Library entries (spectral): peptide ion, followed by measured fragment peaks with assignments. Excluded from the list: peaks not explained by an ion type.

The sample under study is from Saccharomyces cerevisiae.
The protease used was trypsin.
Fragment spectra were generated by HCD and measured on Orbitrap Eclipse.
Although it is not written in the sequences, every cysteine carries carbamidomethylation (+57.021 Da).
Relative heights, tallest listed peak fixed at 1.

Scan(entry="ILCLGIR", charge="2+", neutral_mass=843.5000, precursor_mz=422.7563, peak_list={199.180: (0.279, "a2"), 345.223: (0.211, "y3"), 458.308: (0.263, "y4"), 618.337: (1.000, "y5"), 731.425: (0.415, "y6")})
Certainty: 0.99

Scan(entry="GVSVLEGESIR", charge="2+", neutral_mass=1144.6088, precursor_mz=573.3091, peak_list={157.097: (0.105, "b2"), 159.112: (0.159, "int VS-CO"), 175.118: (0.067, "y1"), 187.107: (0.095, "int VS"), 215.138: (0.053, "int LE-CO"), 226.118: (0.179, "b3-H2O"), 243.134: (0.071, "int LE"), 244.128: (0.159, "b3"), 300.155: (0.035, "int LEG"), 300.191: (0.037, "int SVL"), 315.202: (0.034, "a4"), 325.186: (0.171, "b4-H2O"), 343.197: (0.062, "b4"), 375.233: (0.066, "y3"), 402.215: (0.054, "y7++"), 438.270: (0.036, "b5-H2O"), 504.277: (0.047, "y4"), 561.297: (0.475, "y5"), 564.309: (0.091, "prec-H2O++"), 672.330: (0.041, "y6-H2O"), 690.339: (0.743, "y6"), 803.422: (1.000, "y7"), 902.490: (0.193, "y8"), 989.520: (0.447, "y9")})
Certainty: 0.99